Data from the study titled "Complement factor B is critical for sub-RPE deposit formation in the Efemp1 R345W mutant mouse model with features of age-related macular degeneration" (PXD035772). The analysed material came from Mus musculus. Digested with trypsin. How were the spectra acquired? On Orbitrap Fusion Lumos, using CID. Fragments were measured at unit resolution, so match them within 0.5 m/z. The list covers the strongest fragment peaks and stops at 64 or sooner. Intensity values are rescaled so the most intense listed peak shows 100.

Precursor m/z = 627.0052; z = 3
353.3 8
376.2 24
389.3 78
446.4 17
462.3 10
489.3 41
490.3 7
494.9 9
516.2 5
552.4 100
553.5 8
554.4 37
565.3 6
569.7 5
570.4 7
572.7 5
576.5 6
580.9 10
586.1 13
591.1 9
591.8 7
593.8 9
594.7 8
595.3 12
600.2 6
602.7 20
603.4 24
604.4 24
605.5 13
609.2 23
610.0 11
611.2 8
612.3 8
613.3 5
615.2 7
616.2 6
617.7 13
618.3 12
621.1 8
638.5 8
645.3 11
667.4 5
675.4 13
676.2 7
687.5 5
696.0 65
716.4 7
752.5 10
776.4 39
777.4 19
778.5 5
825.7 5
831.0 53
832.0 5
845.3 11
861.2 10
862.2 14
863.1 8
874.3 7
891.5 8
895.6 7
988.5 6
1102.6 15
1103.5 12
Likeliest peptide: (tmt)-REFDNPDTADLK(tmt) [high]
Modified residues: a TMT 6/10/11-plex tag on the N-terminus and a TMT 6/10/11-plex tag on K12 | Formula: C76[13C]8H133N19[15N]2O27 | Error: +2.6 ppm | Explained intensity: 55% | Protein match: RCC1 and BTB domain-containing protein 2 (Rcbtb2, Q99LJ7) | Precursor neutral mass: 1877.994 Da | Stretches of unproven order: R1-F3, N5-D7
Ion assignments: 376.2 is y1, 489.3 is y2, 604.4 is y3, 675.4 is y4, 776.4 is y5, 1102.6 is y8, 609.2 is y9 2+, 389.3 is b4 2+, 552.4 is b7 2+, 602.7 is b8 2+, 638.5 is b9 2+, 696.0 is b10 2+, 752.5 is b11 2+, 645.3 is b3-NH3, 593.8 is b8-H2O 2+, 446.4 is y6 2+ or b5 2+, 494.9 is y7 2+ or b6 2+, 621.1 is parent-H2O 3+, 490.3 is y2 iso1, 605.5 is y3 iso1, 676.2 is y4 iso1